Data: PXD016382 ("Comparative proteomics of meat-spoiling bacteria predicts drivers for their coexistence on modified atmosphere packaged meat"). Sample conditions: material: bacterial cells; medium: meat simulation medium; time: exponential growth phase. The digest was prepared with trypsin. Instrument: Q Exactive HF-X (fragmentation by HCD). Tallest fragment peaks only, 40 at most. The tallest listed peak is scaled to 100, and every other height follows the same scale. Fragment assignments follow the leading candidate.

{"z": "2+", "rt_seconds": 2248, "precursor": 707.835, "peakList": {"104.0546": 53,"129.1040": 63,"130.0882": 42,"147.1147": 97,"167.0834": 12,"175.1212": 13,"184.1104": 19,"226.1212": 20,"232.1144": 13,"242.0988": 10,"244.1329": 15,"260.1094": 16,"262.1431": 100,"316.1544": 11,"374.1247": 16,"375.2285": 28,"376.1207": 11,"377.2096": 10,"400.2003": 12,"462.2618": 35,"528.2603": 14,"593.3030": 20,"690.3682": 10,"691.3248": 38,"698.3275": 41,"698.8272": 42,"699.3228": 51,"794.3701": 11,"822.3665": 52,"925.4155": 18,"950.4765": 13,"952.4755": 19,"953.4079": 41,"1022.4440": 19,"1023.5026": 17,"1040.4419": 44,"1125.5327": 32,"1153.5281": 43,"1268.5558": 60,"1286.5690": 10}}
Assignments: 104.05 -> M immonium; 129.10 -> y(1)-H2O; 130.09 -> y(1)-NH3; 147.11 -> y(1); 244.13 -> y(2)-H2O; 262.14 -> y(2); 316.15 -> internal SLD; 375.23 -> y(3); 400.20 -> b(3); 462.26 -> y(4); 528.26 -> b(4); 593.30 -> y(5); 691.32 -> b(5); 698.83 -> p-H2O++; 699.32 -> p-NH3++; 794.37 -> a(6); 822.37 -> b(6); 925.42 -> a(7); 953.41 -> b(7); 1040.44 -> b(8); 1125.53 -> a(9); 1153.53 -> b(9); 1268.56 -> b(10)
Best candidate: RNEQYMMSLDK
Confidence: very high, 99%
Alternatives: none
Mods: none; Monoisotopic mass: 1413.6381 Da; Intensity explained: 77%; Backbone bonds with an ion: 8 of 10; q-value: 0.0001; Protein match: DUF1129 family protein (RAK27_13035, A0AAW9K756); Protein positions: 23-33; Organism: Carnobacterium maltaromaticum